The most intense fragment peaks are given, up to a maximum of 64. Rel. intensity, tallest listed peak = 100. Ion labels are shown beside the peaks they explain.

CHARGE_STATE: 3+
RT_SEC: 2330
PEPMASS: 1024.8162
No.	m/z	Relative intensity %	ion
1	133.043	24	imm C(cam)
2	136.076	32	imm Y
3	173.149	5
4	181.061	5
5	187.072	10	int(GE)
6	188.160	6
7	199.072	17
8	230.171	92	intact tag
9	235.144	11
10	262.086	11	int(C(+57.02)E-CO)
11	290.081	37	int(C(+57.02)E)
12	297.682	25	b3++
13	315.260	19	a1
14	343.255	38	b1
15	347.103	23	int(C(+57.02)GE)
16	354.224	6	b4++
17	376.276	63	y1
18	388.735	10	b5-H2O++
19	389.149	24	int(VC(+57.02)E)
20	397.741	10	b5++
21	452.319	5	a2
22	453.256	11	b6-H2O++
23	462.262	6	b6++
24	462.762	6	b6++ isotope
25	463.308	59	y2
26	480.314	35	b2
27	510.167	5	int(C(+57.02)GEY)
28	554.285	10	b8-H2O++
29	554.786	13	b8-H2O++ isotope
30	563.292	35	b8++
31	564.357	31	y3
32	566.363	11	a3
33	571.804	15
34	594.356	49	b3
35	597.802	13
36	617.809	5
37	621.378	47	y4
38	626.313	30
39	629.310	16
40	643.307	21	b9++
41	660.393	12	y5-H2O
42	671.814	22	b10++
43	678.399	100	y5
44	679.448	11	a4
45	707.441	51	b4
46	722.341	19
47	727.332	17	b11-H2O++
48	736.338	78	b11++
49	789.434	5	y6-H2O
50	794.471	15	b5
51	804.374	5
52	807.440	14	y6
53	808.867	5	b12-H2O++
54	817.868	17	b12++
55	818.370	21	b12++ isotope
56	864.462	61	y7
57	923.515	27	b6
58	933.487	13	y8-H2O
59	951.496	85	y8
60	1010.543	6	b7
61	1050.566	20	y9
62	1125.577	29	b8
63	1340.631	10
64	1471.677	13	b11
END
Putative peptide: (+229.16)-IHNLSESDC(+57.02)GEYVC(+57.02)EVSGEGGTSK(+229.16), near certain
Modifications: a TMT 6/10/11-plex tag on the N-terminus, carbamidomethylation on C9, carbamidomethylation on C14 and a TMT 6/10/11-plex tag on K24; Theoretical neutral mass: 3071.4218 Da; Mass error: +1.6 ppm; Share of listed intensity explained: 90%; Bonds covered: 21 of 23; Protein's organism: Mus musculus; Observed mass: 3071.427 Da; Order not fixed by the main ion series: V13-E15

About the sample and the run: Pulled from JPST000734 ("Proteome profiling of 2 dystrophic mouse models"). The sample originates from Mus musculus. Experimental condition: strain: C57BL/6 background; material: tibialis anterior muscle; health: mixed: healthy and Duchenne muscular dystrophy models; multiplexed genotypes: wild type, mdx, mdx52 (3 mice each); fraction: IEF fraction 40. Proteolysis: trypsin. The spectra come from Q Exactive, and fragmentation was by HCD.